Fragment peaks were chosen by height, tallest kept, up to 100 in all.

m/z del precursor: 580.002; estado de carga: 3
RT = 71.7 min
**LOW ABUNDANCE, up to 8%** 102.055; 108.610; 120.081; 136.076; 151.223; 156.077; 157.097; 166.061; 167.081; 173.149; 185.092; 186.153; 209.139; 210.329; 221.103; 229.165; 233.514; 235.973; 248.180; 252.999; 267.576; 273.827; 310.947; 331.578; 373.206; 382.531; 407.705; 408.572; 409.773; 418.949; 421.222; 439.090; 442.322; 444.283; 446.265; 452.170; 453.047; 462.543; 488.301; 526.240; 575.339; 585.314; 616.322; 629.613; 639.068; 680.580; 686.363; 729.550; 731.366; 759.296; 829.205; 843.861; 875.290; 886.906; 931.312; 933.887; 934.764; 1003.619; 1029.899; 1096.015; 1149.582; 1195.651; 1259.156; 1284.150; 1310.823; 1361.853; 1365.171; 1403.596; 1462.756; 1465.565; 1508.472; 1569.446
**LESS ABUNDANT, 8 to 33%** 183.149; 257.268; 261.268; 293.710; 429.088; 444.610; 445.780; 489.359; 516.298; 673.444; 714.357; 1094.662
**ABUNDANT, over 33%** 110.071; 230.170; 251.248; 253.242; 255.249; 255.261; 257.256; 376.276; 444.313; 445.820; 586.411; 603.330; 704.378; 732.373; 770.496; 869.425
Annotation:
- y1, 376.276
- y2, 489.359
- y3, 586.411
- y3++, 293.710
- y4, 673.444
- y5, 770.496
- b4, 516.298
- b5, 603.330
- b6, 732.373
- b7, 869.425
- b5-H2O, 585.314
- b6-H2O, 714.357
- b11-H2O++, 616.322
- a4, 488.301
- a5, 575.339
- a6, 704.378
- internal-HVPS, 421.222
- imm E, 102.055
- imm H, 110.071
- whole tag, 230.170
Top candidate: (+229.16)-SGAASEHVPSPLK(+229.16) (confident)
Modifications: a TMT 6/10/11-plex tag on the N-terminus and a TMT 6/10/11-plex tag on K13
Monoisotopic mass: 1736.9827 Da
Share of listed intensity explained: 47%
Bond coverage: 9 of 12
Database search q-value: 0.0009
Protein match: Hydroxymethylglutaryl-CoA synthase (A0A3Q2EHD3)
Position in protein: 524-536
Species: Cyprinodon variegatus
Order not shown by the fragments: S1-A4

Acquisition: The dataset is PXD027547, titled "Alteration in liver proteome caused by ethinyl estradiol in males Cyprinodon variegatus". Source organism: Cyprinodon variegatus. Sample details: run type: fraction series; material: liver; sex: male; TMT mix: 5 ethinyl estradiol 100 ng/L pools and 5 solvent control (DMSO) pools; time: 7 days exposure. Digestion enzyme: trypsin. Acquisition instrument: LTQ Orbitrap Elite.